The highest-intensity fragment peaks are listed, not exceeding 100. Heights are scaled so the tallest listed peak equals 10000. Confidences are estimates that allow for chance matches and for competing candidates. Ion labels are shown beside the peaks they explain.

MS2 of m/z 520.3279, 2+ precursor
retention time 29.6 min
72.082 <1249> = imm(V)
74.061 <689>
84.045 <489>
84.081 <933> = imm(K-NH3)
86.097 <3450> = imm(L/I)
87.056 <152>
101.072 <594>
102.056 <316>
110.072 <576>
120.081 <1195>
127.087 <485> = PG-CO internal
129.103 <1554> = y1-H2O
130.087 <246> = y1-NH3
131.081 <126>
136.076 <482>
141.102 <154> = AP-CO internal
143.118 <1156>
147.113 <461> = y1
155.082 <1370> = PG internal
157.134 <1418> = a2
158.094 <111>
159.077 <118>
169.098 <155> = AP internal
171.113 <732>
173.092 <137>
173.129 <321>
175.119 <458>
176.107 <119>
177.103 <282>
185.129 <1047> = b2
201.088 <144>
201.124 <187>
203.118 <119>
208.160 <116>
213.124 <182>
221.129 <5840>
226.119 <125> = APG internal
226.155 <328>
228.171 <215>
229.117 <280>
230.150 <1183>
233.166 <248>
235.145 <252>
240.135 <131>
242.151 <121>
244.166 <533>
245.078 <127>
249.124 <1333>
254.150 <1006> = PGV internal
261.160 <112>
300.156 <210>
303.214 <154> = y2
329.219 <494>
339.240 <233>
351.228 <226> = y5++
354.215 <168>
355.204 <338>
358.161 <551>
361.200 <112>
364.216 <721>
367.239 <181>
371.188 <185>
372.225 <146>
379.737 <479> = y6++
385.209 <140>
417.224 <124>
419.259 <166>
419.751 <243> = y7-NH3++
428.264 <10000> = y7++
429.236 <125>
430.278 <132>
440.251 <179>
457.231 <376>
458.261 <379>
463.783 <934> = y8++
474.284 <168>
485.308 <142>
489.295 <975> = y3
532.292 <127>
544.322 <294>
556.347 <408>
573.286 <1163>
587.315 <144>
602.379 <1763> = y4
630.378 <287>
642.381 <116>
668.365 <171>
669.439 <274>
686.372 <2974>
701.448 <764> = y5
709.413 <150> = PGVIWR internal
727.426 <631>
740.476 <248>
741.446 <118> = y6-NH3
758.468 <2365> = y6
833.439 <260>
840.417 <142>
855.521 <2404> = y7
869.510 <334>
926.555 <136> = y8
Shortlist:
1) IAPGVIWRK	99%
Modified residues: none
Molecular formula: C50H82N14O10
Error: +7.1 ppm
Share of listed intensity explained: 52%
Neutral mass: 1038.641 Da

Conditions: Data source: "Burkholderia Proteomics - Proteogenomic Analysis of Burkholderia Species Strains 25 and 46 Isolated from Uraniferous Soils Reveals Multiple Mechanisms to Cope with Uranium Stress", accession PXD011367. Material from Burkholderia sp. H5.7(2011) was analysed. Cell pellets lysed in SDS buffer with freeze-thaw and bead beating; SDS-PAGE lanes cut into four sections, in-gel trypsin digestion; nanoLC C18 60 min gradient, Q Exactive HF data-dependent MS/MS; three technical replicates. Recorded for this sample: strain: SRS-46; genome: SAMN08567954; material: cells; treatment: untreated (no uranium); dose: 0 µM uranium; time: 1 day; medium: 4 M medium with 0.04% yeast extract. Proteins were digested with trypsin.